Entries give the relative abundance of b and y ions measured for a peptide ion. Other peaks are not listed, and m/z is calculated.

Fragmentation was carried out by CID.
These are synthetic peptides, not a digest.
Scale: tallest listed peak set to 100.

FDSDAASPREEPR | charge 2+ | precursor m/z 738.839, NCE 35
(263.103, 0.6) "b2" / (272.172, 38.4) "y2" / (350.135, 0.8) "b3" / (392.209, 1.6) "y6^2" / (401.214, 5.7) "y3" / (435.725, 2.1) "y7^2" / (465.162, 1.7) "b4" / (471.244, 1.9) "y8^2" / (474.215, 0.8) "b9^2" / (506.762, 66.2) "y9^2" /
(530.257, 1.5) "y4" / (536.199, 1.3) "b5" / (564.276, 2.5) "y10^2" / (603.257, 0.6) "b11^2" / (607.792, 100.0) "y11^2" / (651.784, 2.4) "b12^2" / (665.305, 1.5) "y12^2" / (694.268, 1.8) "b7" / (783.411, 2.5) "y6" / (791.321, 0.5) "b8" /
(870.443, 1.3) "y7" / (941.480, 1.0) "y8" / (947.422, 1.6) "b9" / (1012.517, 0.4) "y9" / (1076.464, 8.7) "b10" / (1127.544, 0.2) "y10" / (1205.507, 56.6) "b11" / (1214.576, 0.2) "y11" / (1302.560, 2.1) "b12" / (1329.603, 0.2) "y12"

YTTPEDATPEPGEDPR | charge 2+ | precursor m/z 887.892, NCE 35
(265.118, 0.3) "b2" / (272.172, 68.7) "y2" / (366.166, 0.8) "b3" / (387.199, 3.0) "y3" / (448.709, 0.1) "y8^2" / (463.219, 0.5) "b4" / (499.233, 0.2) "y9^2" / (516.241, 0.9) "y4" / (534.751, 1.0) "y10^2" / (573.263, 1.3) "y5" /
(592.261, 2.9) "b5" / (592.265, 2.9) "y11^2" / (656.786, 0.2) "y12^2" / (670.315, 98.1) "y6" / (705.313, 74.3) "y13^2" / (707.288, 9.6) "b6" / (755.836, 43.1) "y14^2" / (778.325, 8.8) "b7" / (799.358, 7.0) "y7" / (806.360, 1.5) "y15^2" /
(879.373, 3.8) "b8" / (896.411, 100.0) "y8" / (976.426, 1.0) "b9" / (997.458, 54.0) "y9" / (1068.496, 23.7) "y10" / (1105.468, 41.0) "b10" / (1183.523, 13.7) "y11" / (1202.521, 0.7) "b11" / (1259.543, 1.0) "b12" / (1312.565, 2.3) "y12" /
(1388.585, 8.2) "b13" / (1409.618, 25.6) "y13" / (1503.612, 74.8) "b14" / (1510.666, 2.9) "y14" / (1600.665, 0.2) "b15"

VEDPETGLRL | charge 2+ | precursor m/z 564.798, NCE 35
(229.118, 37.1) "b2" / (280.182, 0.1) "y5^2" / (288.203, 14.7) "y2" / (344.145, 48.0) "b3" / (393.229, 19.0) "y7^2" / (401.287, 3.5) "y3" / (441.198, 1.9) "b4" / (450.743, 55.7) "y8^2" / (458.309, 17.5) "y4" / (499.251, 38.0) "b9^2" /
(515.264, 3.3) "y9^2" / (559.356, 11.8) "y5" / (570.241, 0.6) "b5" / (671.288, 7.6) "b6" / (688.399, 5.1) "y6" / (728.310, 1.6) "b7" / (785.452, 100.0) "y7" / (841.394, 12.3) "b8" / (900.479, 99.4) "y8" / (997.495, 1.1) "b9" /
(1029.521, 4.2) "y9"

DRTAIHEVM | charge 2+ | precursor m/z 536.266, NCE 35
(150.058, 0.1) "y1" / (249.127, 3.1) "y2" / (258.118, 0.2) "y4^2" / (272.135, 0.6) "b2" / (279.156, 0.2) "b5^2" / (347.685, 16.8) "b6^2" / (350.178, 0.1) "y6^2" / (373.183, 0.2) "b3" / (378.169, 1.2) "y3" / (412.206, 100.0) "b7^2" /
(444.220, 1.6) "b4" / (461.741, 83.9) "b8^2" / (478.753, 11.1) "y8^2" / (515.228, 7.0) "y4" / (557.304, 12.4) "b5" / (628.312, 0.6) "y5" / (694.363, 12.0) "b6" / (699.349, 0.2) "y6" / (800.397, 0.6) "y7" / (823.406, 7.4) "b7" /
(922.474, 0.8) "b8"

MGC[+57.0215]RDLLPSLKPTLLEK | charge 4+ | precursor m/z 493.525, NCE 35
(147.113, 2.8) "y1" / (189.069, 3.4) "b2" / (251.665, 0.9) "y4^2" / (253.104, 1.3) "b4^2" / (276.155, 2.4) "y2" / (314.539, 0.8) "y8^3" / (343.550, 6.6) "y9^3" / (349.100, 2.3) "b3" / (389.239, 4.0) "y3" / (413.595, 21.9) "y11^3" /
(414.763, 35.2) "y7^2" / (451.290, 2.4) "y12^3" / (456.909, 2.4) "b12^3" / (471.305, 7.1) "y8^2" / (472.228, 13.3) "b8^2" / (489.632, 0.2) "y13^3" / (490.592, 0.3) "b13^3" / (502.324, 3.5) "y4" / (505.201, 7.6) "b4" / (514.821, 36.6) "y9^2" /
(528.286, 1.9) "b14^3" / (541.666, 1.9) "y14^3" / (565.981, 2.4) "b15^3" / (572.286, 6.3) "b10^2" / (603.371, 10.4) "y5" / (608.995, 8.6) "b16^3" / (619.890, 56.4) "y11^2" / (620.228, 56.4) "b5" / (636.334, 2.2) "b11^2" / (676.432, 20.6) "y12^2" /
(700.424, 47.3) "y6" / (733.312, 62.2) "b6" / (735.384, 12.3) "b13^2" / (791.926, 3.2) "b14^2" / (828.519, 6.6) "y7" / (846.396, 100.0) "b7" / (848.468, 24.9) "b15^2" / (941.603, 4.1) "y8" / (943.449, 0.6) "b8" / (1028.635, 1.5) "y9" /
(1030.481, 0.6) "b9" / (1125.688, 0.7) "y10" / (1143.565, 1.6) "b10"

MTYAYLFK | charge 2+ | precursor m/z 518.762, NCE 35
(147.113, 0.1) "y1" / (233.095, 19.5) "b2" / (294.181, 2.5) "y2" / (396.159, 1.8) "b3" / (402.718, 5.1) "y6^2" / (407.265, 2.8) "y3" / (453.242, 1.2) "y7^2" / (467.196, 3.2) "b4" / (570.329, 8.2) "y4" / (630.259, 1.1) "b5" /
(641.366, 14.5) "y5" / (743.343, 2.1) "b6" / (804.429, 100.0) "y6" / (890.412, 1.7) "b7" / (905.477, 31.0) "y7"

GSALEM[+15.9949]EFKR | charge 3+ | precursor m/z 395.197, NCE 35
(145.061, 5.8) "b2" / (175.119, 0.6) "y1" / (216.098, 1.6) "b3" / (225.645, 0.8) "y3^2" / (290.166, 0.6) "y4^2" / (303.214, 0.2) "y2" / (329.182, 4.4) "b4" / (363.684, 5.8) "y5^2" / (428.205, 25.8) "y6^2" / (450.282, 0.8) "y3" /
(458.225, 1.1) "b5" / (484.747, 42.8) "y7^2" / (505.237, 0.7) "b9^2" / (520.266, 100.0) "y8^2" / (734.303, 0.3) "b7" / (855.403, 0.2) "y6" / (881.371, 0.1) "b8"

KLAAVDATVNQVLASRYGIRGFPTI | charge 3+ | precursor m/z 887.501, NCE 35
(313.223, 1.4) "b3" / (330.202, 0.9) "y3" / (384.261, 2.2) "b4" / (402.242, 0.1) "y7^2" / (435.258, 0.1) "b9^2" / (477.271, 0.1) "y4" / (483.329, 4.9) "b5" / (492.280, 0.1) "b10^2" / (512.285, 0.1) "y9^2" / (534.292, 0.1) "y5" /
(556.309, 0.2) "b11^2" / (590.335, 0.3) "y10^2" / (598.356, 4.3) "b6" / (633.851, 1.1) "y11^2" / (662.385, 0.1) "b13^2" / (669.370, 3.2) "y12^2" / (669.393, 3.2) "b7" / (690.393, 0.8) "y6" / (725.912, 1.9) "y13^2" / (741.420, 0.2) "b15^2" /
(770.441, 1.3) "b8" / (775.446, 1.3) "y14^2" / (803.477, 0.3) "y7" / (819.470, 1.0) "b16^2" / (839.475, 2.8) "y15^2" / (860.499, 0.8) "y8" / (869.509, 2.2) "b9" / (896.497, 6.0) "y16^2" / (901.002, 0.2) "b17^2" / (929.513, 0.3) "b18^2" /
(946.031, 11.5) "y17^2" / (983.552, 0.3) "b10" / (986.055, 0.3) "b19^2" / (996.555, 21.1) "y18^2" / (1023.562, 3.9) "y9" / (1032.073, 52.3) "y19^2" / (1064.105, 1.4) "b20^2" / (1089.587, 91.3) "y20^2" / (1092.616, 1.2) "b21^2" / (1111.611, 0.3) "b11" /
(1139.121, 48.4) "y21^2" / (1166.150, 1.6) "b22^2" / (1174.640, 40.1) "y22^2" / (1179.663, 0.3) "y10" / (1210.158, 100.0) "y23^2" / (1210.679, 100.0) "b12" / (1214.677, 0.3) "b23^2" / (1266.695, 44.3) "y11" / (1266.700, 44.3) "y24^2" / (1323.763, 0.4) "b13" /
(1337.732, 0.2) "y12" / (1394.800, 0.1) "b14" / (1481.832, 0.1) "b15" / (1549.885, 0.1) "y14" / (1791.986, 0.1) "y16"

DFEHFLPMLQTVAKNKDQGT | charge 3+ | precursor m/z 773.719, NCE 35
(263.103, 1.4) "b2" / (265.106, 0.8) "b4^2" / (305.146, 5.3) "y3" / (392.145, 3.6) "b3" / (395.182, 2.8) "b6^2" / (395.706, 2.8) "y7^2" / (420.173, 1.8) "y4" / (431.225, 5.2) "y8^2" / (443.708, 5.3) "b7^2" / (480.759, 9.5) "y9^2" /
(509.229, 9.4) "b8^2" / (529.204, 23.7) "b4" / (531.283, 11.3) "y10^2" / (548.267, 6.6) "y5" / (565.771, 9.2) "b9^2" / (595.312, 2.8) "y11^2" / (629.800, 8.2) "b10^2" / (651.854, 9.9) "y12^2" / (662.310, 30.4) "y6" / (676.273, 46.0) "b5" /
(680.324, 48.5) "b11^2" / (717.375, 10.7) "y13^2" / (729.858, 69.4) "b12^2" / (765.376, 3.9) "b13^2" / (765.901, 24.1) "y14^2" / (789.357, 48.2) "b6" / (790.405, 40.6) "y7" / (822.443, 87.9) "y15^2" / (829.424, 3.2) "b14^2" / (861.442, 43.3) "y8" /
(886.409, 10.3) "b7" / (886.445, 10.3) "b15^2" / (895.977, 100.0) "y16^2" / (950.493, 18.1) "b16^2" / (960.511, 21.1) "y9" / (964.507, 40.2) "y17^2" / (1008.006, 42.3) "b17^2" / (1017.450, 25.1) "b8" / (1029.028, 8.2) "y18^2" / (1061.559, 20.2) "y10" /
(1100.546, 8.1) "b19^2" / (1102.562, 3.3) "y19^2" / (1130.534, 19.9) "b9" / (1189.617, 4.2) "y11" / (1258.593, 6.2) "b10" / (1302.701, 0.7) "y12" / (1359.640, 2.9) "b11" / (1433.742, 0.4) "y13" / (1458.709, 2.6) "b12" / (1529.746, 2.4) "b13" /
(1530.794, 4.7) "y14" / (1643.879, 0.1) "y15" / (1657.841, 0.2) "b14"

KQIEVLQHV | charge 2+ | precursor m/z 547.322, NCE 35
(250.147, 0.3) "b4^2" / (255.145, 26.0) "y2" / (257.161, 3.6) "b2" / (298.182, 0.2) "y5^2" / (356.224, 0.6) "b6^2" / (362.703, 0.2) "y6^2" / (370.245, 7.3) "b3" / (383.204, 5.6) "y3" / (419.245, 0.2) "y7^2" / (420.253, 0.5) "b7^2" /
(483.274, 6.2) "y8^2" / (488.782, 100.0) "b8^2" / (496.288, 25.1) "y4" / (499.287, 7.7) "b4" / (595.356, 13.8) "y5" / (598.356, 12.5) "b5" / (711.440, 13.0) "b6" / (724.399, 19.2) "y6" / (837.483, 41.5) "y7" / (839.499, 43.7) "b7" /
(965.541, 36.2) "y8" / (976.557, 2.3) "b8"

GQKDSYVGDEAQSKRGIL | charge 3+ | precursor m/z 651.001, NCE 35
(186.087, 0.6) "b2" / (245.186, 0.7) "y2" / (302.207, 0.4) "y3" / (314.182, 1.7) "b3" / (337.221, 0.6) "y6^2" / (340.156, 0.2) "b6^2" / (401.251, 1.5) "y7^2" / (418.201, 0.3) "b8^2" / (429.209, 5.0) "b4" / (436.769, 10.3) "y8^2" /
(458.309, 3.6) "y4" / (501.291, 17.5) "y9^2" / (516.241, 1.6) "b5" / (540.236, 0.9) "b10^2" / (558.804, 2.4) "y10^2" / (575.754, 0.5) "b11^2" / (586.404, 4.3) "y5" / (587.315, 16.1) "y11^2" / (636.849, 13.8) "y12^2" / (639.784, 48.0) "b12^2" /
(673.436, 7.5) "y6" / (679.305, 3.0) "b6" / (683.299, 0.6) "b13^2" / (718.381, 11.5) "y13^2" / (747.347, 0.8) "b14^2" / (761.897, 44.0) "y14^2" / (778.373, 4.4) "b7" / (801.494, 5.0) "y7" / (819.410, 100.0) "y15^2" / (825.398, 0.9) "b15^2" /
(835.394, 1.0) "b8" / (853.908, 0.8) "b16^2" / (872.531, 3.4) "y8" / (883.458, 77.6) "y16^2" / (910.450, 1.7) "b17^2" / (947.487, 0.1) "y17^2" / (950.421, 6.9) "b9" / (1001.574, 4.2) "y9" / (1079.464, 2.5) "b10" / (1116.601, 0.8) "y10" /
(1150.501, 0.8) "b11" / (1173.622, 2.5) "y11" / (1272.691, 0.6) "y12" / (1278.560, 0.2) "b12" / (1365.592, 0.1) "b13" / (1435.754, 0.1) "y13" / (1493.687, 0.1) "b14" / (1522.786, 0.1) "y14"